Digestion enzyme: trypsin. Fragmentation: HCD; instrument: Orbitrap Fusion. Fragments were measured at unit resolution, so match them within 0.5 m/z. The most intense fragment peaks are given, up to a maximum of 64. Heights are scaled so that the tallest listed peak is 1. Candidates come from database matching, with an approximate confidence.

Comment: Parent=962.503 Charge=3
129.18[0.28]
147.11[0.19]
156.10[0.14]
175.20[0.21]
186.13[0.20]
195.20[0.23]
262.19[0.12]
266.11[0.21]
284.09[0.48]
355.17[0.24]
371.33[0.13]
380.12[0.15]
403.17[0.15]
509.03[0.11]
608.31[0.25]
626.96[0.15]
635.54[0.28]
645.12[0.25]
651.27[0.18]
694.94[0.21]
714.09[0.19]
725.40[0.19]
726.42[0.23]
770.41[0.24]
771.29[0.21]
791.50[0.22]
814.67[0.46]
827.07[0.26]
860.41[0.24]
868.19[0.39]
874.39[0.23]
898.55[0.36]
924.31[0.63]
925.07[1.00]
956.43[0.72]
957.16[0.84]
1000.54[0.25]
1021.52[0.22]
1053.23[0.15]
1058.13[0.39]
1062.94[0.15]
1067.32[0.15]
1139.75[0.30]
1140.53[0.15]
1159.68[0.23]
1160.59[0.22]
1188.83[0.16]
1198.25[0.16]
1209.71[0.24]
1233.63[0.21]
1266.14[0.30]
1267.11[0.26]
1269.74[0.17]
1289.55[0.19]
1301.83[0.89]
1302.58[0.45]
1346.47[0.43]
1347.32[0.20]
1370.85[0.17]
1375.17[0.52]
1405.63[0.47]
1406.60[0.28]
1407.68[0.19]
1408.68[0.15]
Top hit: HGGQEVYHIHMHLLGGRPLGPMLAHK
Assignment confidence: confident, 99%
PTMs: none; Chemical formula: C129H201N41O31S2; Calculated mass: 2884.4854 Da; Explained intensity: 42%; Cleavages seen: 16 of 25; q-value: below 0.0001; Precursor neutral mass: 2884.487 Da; Order taken from the database: G3-Q4, H8-I9, H10-M11, G15-L19, G20-M22
Marked peaks: 147.11 y1, 284.09 y2, 355.17 y3, 1233.63 y12, 1058.13 y19 2+, 1139.75 y20 2+, 1346.47 y24 2+, 1375.17 y25 2+, 195.20 b2, 380.12 b4, 509.03 b5, 608.31 b6, 1021.52 b9, 1289.55 b11, 714.09 b12 2+, 770.41 b13 2+, 827.07 b14 2+, 1067.32 b19 2+, 1209.71 b22 2+, 1266.14 b23 2+, 1301.83 b24 2+, 868.19 b24 3+, 266.11 y2-H2O, 1159.68 y11-NH3, 956.43 p-H2O 3+